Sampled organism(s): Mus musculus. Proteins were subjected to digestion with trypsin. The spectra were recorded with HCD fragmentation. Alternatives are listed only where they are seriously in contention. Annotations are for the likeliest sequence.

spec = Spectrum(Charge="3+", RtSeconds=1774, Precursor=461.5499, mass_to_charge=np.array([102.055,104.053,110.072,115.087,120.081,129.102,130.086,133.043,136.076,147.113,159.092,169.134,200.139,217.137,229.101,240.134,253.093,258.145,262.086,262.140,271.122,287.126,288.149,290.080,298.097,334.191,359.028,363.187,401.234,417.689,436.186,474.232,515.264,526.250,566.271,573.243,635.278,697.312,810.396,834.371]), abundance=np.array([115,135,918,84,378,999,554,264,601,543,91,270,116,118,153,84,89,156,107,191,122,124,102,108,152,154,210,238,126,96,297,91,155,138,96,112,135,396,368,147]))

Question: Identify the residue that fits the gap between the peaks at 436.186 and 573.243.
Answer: A residue mass of 137.059, that of histidine (H), matches the observed gap of 137.057.

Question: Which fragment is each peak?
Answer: 102.055 is Imm-E; 104.053 is Imm-M; 110.072 is Imm-H; 120.081 is Imm-F; 129.102 is y1-H2O; 130.086 is y1-NH3; 133.043 is Imm-C(cam); 147.113 is y1; 217.137 is a2; 253.093 is int(DH); 258.145 is y2-H2O; 262.086 is int(C(+57.02)E-CO); 287.126 is y4^2; 288.149 is int(MR); 290.080 is int(C(+57.02)E); 298.097 is int(HC(+57.02)); 401.234 is b3; 436.186 is y3; 474.232 is b7^2; 566.271 is int(RFFD); 573.243 is y4; 635.278 is y9^2; 810.396 is b6

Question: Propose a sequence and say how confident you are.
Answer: {"LMRFFDHC(+57.02)EK": 0.99}

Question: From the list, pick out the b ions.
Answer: b3, b6 and b7.